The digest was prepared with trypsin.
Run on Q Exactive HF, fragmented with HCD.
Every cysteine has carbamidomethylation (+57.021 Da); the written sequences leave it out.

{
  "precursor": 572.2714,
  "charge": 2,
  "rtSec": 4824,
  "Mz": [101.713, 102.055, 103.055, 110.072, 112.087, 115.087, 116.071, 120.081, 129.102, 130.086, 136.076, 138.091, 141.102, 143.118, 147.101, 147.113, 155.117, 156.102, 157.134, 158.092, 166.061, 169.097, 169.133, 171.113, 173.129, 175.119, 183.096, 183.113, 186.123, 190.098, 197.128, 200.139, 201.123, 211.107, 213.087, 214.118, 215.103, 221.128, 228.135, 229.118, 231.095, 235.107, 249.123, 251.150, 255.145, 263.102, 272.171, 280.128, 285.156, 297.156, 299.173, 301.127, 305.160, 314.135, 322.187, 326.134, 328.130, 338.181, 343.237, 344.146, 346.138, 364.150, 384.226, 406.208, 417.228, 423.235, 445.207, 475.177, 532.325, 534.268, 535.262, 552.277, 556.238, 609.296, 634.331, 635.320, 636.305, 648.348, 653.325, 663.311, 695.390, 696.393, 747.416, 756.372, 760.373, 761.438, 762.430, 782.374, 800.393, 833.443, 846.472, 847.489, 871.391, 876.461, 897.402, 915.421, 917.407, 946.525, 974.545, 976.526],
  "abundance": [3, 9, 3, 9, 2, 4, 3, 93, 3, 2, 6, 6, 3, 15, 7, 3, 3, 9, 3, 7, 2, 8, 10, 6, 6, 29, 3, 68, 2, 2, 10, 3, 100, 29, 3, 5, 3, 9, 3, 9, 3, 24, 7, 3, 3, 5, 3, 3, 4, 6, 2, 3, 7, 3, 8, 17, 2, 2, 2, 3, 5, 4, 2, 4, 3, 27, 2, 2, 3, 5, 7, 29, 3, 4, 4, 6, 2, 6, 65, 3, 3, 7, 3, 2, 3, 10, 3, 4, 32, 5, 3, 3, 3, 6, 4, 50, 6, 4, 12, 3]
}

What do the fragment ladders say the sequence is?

Precursor record: m/z 572.2714 | charge 2+ | neutral mass 1142.528 Da.

y series from the C-terminal end, starting value H2O + H+ (19.018):
y1 175.119: +156.101 = R
y2 322.187: +147.068 = F
y3 423.235: +101.048 = T
y4 552.277: +129.042 = E
y5 653.325: +101.048 = T
y6 800.393: +147.068 = F
y7 915.421: +115.028 = D
How far from the last y ion to MH+? 228.11 = a mass that would fit D + L/I, or E + V

b series, read from the N-terminus, starting from a proton (1.007):
b2 229.118: +228.111 = a mass that would fit D + L/I, or E + V, or M + P
b3 344.146: +115.028 = D

So far the sequence reads [gap 228.111]DFTETFR, with masses in place of the unread parts.

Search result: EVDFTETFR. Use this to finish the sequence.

228.111 Da is EV, whose residues add up to 228.111.
Total: 1142.524 Da calculated, 1142.528 Da from the precursor.

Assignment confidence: 0.99
Peak annotations:
ion	m/z
a1	102.055
immonium R-NH3	112.087
immonium F	120.081
y1-NH3	158.092
y1	175.119
a2	201.123
b2-H2O	211.107
int. TE-H2O	213.087
int. VD	215.103
int. FT-CO	221.128
b2	229.118
int. TE	231.095
int. DF-CO	235.107
int. FT	249.123
int. DF	263.102
y2-NH3	305.160
y2	322.187
b3-H2O	326.134
b3	344.146
int. DFT-H2O	346.138
int. DFT	364.150
y3-NH3	406.208
y3	423.235
y4-H2O	534.268
y4	552.277
y5-H2O	635.320
y5-NH3	636.305
y5	653.325
y6	800.393
y7-H2O	897.402
y7	915.421